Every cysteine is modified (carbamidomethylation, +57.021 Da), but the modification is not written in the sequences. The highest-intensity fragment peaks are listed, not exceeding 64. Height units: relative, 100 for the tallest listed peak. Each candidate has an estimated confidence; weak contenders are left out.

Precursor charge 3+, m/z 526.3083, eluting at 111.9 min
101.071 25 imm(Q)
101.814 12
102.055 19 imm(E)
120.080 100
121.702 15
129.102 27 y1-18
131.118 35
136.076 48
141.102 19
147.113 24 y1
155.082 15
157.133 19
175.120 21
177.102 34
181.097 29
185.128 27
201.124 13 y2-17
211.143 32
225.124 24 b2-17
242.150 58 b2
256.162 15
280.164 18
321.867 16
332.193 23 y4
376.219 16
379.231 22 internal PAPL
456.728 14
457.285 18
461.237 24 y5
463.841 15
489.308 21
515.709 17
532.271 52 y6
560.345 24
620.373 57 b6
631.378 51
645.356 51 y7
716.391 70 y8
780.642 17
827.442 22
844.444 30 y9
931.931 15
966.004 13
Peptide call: IQPAPLLQALAEGGAK (0.99)
Modifications: none
Chemical formula: C71H121N19O21
Explained intensity: 43%
Observed mass: 1575.903 Da
Residues the ladder does not order: I1-Q2, P3-L6, G13-A15

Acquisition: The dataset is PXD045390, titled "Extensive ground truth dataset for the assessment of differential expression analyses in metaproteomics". Cleaved with trypsin. Precursors were fragmented using HCD; instrument: Orbitrap Exploris 480.